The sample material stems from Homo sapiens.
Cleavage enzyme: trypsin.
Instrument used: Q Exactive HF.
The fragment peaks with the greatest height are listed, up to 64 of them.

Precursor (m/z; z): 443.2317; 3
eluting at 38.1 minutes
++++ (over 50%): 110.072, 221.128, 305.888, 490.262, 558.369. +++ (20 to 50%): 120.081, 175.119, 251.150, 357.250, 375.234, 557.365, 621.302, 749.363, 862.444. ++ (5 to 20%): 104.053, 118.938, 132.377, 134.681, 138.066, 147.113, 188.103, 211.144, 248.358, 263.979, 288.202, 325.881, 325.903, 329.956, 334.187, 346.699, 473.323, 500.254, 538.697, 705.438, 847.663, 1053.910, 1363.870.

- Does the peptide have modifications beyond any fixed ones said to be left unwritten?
  Yes. Modification(s): deamidation on N8.

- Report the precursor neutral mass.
  That works out to 1326.673 Da: (m/z − 1.00728) × 3.

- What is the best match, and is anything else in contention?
  NTLHLQMN(deam)SLR
Estimated confidence: 0.99

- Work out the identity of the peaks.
  imm. H = 110.072 | y(4)+ = 490.262 | y(1)+ = 175.119 | y(5)+ = 621.302 | y(3)+ = 375.234 | y(7)+ = 862.444 | y(6)+ = 749.363 | imm. M = 104.053 | a(2)+ = 188.103 | y(8)++ = 500.254 | y(2)+ = 288.202

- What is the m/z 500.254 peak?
  m/z 500.254 is due to y(8)++, that is, the last 8 residues (HLQMNSLR), charge 2+.

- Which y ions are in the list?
  y1, y2, y3, y4, y5, y6, y7 and y8.

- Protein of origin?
  Probable non-functional immunoglobulin heavy variable 3-38-3 (IGHV3-38-3, P0DTE1), residues 94 to 104.